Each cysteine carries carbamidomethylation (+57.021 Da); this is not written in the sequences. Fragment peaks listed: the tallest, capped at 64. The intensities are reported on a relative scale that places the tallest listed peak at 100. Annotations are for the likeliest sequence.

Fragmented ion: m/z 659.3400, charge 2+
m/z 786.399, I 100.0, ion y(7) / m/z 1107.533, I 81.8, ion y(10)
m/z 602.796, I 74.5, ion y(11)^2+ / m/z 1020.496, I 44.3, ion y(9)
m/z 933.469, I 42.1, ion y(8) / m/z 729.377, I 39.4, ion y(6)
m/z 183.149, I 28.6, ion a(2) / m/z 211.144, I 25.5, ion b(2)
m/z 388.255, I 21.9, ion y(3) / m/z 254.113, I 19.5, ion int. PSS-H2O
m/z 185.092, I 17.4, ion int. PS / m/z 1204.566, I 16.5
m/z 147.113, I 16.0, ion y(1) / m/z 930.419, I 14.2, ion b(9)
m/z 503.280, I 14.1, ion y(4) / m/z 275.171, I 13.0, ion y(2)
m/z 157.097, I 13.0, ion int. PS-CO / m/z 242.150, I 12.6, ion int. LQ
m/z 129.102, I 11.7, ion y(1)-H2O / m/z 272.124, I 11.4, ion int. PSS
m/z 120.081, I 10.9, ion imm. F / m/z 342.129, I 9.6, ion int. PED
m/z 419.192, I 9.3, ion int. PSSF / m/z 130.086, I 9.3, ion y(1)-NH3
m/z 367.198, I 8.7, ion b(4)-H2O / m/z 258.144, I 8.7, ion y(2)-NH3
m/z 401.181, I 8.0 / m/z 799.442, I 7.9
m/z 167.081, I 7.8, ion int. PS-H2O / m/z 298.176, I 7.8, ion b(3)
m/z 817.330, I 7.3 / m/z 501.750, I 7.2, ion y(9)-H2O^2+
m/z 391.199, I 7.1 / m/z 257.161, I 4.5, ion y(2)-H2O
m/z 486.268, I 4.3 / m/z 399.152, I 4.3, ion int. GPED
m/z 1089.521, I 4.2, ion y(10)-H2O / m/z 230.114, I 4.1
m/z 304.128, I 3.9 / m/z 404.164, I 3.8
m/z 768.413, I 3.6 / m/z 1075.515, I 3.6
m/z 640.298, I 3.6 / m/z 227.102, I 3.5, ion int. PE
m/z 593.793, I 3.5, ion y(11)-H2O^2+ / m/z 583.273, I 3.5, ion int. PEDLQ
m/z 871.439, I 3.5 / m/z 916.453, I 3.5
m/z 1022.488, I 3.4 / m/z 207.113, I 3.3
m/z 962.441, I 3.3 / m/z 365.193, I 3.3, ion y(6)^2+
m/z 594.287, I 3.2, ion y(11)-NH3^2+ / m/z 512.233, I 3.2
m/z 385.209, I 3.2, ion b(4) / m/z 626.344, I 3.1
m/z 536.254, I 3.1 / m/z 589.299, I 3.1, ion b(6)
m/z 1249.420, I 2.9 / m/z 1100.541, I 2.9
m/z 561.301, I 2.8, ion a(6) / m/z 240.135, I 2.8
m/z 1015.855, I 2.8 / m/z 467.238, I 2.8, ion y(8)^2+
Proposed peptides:
1. LPSSFGPEDLQK (0.99)
PTMs: none
Formula: C59H92N14O20
Calculated mass: 1316.6612 Da
Precursor error: +3.2 ppm
Protein's organism: Homo sapiens
Neutral mass: 1316.665 Da

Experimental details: The sample was taken from Homo sapiens. Which fragmentation method? HCD.